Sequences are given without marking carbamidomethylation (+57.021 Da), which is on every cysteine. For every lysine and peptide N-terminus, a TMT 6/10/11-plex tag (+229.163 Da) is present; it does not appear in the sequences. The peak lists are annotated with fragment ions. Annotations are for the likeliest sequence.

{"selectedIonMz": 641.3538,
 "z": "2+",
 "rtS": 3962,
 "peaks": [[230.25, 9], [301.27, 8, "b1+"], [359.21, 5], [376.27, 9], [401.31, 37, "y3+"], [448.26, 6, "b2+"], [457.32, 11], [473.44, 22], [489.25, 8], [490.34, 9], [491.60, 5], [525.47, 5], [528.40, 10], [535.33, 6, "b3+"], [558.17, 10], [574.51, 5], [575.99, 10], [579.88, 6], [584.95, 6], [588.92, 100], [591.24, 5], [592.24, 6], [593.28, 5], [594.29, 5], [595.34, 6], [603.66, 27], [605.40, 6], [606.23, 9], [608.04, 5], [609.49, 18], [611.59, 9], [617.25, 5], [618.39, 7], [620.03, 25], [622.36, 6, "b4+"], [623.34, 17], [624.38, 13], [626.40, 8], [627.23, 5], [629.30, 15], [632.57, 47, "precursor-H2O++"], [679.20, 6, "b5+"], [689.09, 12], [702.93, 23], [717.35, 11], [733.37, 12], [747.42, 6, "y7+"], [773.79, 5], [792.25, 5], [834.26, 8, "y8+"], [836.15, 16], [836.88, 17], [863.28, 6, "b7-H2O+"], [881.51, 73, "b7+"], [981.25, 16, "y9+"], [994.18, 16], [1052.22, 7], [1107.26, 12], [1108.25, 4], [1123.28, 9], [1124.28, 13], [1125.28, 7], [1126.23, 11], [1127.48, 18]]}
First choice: AFSSGSDLIR
Reliability: confident
Mods: only the fixed ones; Formula: C53[13C]4H93N14[15N]O18; Calculated monoisotopic mass: 1280.6928 Da; Cleavages seen: 6 of 9; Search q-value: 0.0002; Precursor neutral mass: 1280.693 Da

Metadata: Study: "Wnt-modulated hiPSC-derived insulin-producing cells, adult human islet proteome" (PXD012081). Taxon: Homo sapiens. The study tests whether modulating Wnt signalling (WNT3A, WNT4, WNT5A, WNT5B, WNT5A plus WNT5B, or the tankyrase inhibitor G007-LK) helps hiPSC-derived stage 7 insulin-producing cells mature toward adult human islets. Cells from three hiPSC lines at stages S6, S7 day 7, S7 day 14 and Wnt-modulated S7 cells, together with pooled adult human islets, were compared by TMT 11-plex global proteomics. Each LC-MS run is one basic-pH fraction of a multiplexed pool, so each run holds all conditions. Sample conditions: run type: fraction series; material: hiPSC-derived pancreatic endocrine cells and adult pancreatic islets (mixed in TMT pool); extract: basic pH reversed-phase peptide fraction. Digestion of the proteins employed trypsin. Peptides were fragmented with CID and the spectra were recorded on Orbitrap Fusion. Fragment tolerance: 0.5 m/z.